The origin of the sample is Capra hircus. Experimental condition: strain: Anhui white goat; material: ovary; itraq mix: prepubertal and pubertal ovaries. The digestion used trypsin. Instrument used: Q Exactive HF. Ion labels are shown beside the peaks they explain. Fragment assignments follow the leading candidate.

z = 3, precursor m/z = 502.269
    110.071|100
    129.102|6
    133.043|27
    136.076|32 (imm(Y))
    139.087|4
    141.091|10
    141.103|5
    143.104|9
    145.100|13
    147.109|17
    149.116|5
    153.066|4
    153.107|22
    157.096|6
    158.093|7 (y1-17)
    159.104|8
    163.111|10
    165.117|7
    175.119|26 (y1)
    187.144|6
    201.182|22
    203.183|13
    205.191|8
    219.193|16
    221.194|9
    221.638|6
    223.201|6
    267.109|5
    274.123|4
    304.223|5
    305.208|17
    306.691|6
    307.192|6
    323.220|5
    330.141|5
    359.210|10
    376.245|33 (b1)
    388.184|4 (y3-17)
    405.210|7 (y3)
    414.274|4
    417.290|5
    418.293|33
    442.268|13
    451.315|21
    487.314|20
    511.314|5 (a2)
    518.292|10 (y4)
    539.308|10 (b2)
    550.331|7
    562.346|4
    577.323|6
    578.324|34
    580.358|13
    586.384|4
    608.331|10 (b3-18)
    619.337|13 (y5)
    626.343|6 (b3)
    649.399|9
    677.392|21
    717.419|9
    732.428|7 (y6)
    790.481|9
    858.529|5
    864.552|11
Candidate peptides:
1) [+304.2054]-AYSM[+15.9949]LTITER, 0.99
Mods: an iTRAQ 8-plex tag on the N-terminus and oxidation on M4; Calculated mass: 1503.7910 Da; Share of listed intensity explained: 21%; Backbone bonds with an ion: 8 of 9; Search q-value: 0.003; Neutral mass: 1503.785 Da